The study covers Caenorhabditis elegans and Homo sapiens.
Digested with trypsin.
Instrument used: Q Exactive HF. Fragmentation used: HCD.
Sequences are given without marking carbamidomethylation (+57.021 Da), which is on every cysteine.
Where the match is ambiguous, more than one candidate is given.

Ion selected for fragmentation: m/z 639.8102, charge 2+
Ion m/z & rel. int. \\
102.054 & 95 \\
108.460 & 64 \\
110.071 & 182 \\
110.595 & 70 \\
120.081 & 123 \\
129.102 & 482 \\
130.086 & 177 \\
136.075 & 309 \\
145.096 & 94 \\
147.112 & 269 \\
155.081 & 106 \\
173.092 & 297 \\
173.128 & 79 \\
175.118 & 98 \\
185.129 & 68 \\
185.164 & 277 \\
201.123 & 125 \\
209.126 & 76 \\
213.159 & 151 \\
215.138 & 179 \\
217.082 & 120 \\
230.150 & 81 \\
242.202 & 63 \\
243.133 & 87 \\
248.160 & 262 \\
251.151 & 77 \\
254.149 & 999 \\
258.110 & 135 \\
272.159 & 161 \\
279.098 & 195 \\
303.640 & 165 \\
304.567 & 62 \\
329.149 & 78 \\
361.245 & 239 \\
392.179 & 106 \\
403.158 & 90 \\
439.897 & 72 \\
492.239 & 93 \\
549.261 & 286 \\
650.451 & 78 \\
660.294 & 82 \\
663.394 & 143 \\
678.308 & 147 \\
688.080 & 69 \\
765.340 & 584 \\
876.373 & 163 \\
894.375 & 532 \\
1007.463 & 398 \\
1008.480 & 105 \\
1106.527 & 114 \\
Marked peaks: Imm-E 102.054, a2 145.096, b2-H2O 155.081, b2 173.092, internal-TV-CO 173.128, internal-VL-CO 185.164, internal-TV 201.123, internal-VL 213.159, internal-LE-CO 215.138, y2-H2O 217.082, internal-LE 243.133, b3-H2O 254.149, b3 272.159, y4 492.239, y5 549.261, y6-H2O 660.294, y6 678.308, y7 765.340, y8-H2O 876.373, y8 894.375, y9 1007.463, y10 1106.527
Candidates, best first: {"ATVLESEGTRES": "very high, 99%"}
Chemical formula: C51H87N15O23
Monoisotopic mass: 1277.6099 Da
Intensity explained: 57%
Bonds covered: 7 of 11
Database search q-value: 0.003
Residues the ladder does not order: A1-T2, T9-S12